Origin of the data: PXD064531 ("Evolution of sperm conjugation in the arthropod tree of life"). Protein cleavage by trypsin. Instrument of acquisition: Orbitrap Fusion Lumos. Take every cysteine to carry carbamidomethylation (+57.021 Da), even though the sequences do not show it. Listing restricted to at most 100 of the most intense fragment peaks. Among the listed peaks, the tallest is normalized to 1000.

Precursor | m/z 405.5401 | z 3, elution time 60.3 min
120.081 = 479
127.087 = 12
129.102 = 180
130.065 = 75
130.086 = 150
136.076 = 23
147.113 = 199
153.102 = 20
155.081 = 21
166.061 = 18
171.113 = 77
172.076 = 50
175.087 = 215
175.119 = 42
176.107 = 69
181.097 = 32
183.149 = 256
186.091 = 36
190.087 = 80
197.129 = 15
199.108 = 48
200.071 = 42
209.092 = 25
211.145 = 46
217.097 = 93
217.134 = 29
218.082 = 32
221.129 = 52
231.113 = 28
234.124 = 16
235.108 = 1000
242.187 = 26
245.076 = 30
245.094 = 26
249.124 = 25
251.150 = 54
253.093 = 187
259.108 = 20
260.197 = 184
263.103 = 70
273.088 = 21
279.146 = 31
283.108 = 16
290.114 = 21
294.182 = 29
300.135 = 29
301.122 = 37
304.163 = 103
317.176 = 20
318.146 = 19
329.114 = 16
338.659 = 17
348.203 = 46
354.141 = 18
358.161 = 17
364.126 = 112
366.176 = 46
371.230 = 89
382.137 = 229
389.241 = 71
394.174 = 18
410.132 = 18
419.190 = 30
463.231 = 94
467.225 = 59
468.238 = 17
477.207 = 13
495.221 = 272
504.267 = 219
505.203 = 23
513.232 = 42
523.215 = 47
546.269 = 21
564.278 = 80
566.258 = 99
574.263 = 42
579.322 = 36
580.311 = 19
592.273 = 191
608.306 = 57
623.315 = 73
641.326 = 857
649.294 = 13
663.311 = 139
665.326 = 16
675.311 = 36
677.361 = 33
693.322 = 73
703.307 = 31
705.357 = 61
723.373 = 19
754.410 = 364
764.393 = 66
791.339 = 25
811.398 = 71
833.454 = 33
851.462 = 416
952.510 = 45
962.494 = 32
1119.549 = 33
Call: DFTPIHDELK
Reliability: confident, 99%
Formula: C55H83N13O18
Monoisotopic mass: 1213.5979 Da
Precursor error: +0.5 ppm
Intensity explained: 72%
Bond coverage: 8 of 9
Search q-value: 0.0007
Marked peaks: y1 147.113, y2 260.197, y3 389.241, y4 504.267, y5 641.326, y6 754.410, y7 851.462, y8 952.510, b2 263.103, y1-H2O 129.102, y1-NH3 130.086, y2-H2O 242.187, y3-H2O 371.230, y5-H2O 623.315, y7-H2O 833.454, b2-H2O 245.094, a2 235.108, TP-CO internal 171.113, TP-H2O internal 181.097, PI-CO internal 183.149, TP internal 199.108, PI internal 211.145, FT-CO internal 221.129, FT-H2O internal 231.113, DE internal 245.076, FT internal 249.124, IH internal 251.150, HD internal 253.093, PIH internal 348.203, DEL internal 358.161, HDE-H2O internal 364.126, IHD internal 366.176, HDE internal 382.137, PIHD internal 463.231, IHDE internal 495.221, PIHDE internal 592.273, PIHDEL internal 705.357, immonium F 120.081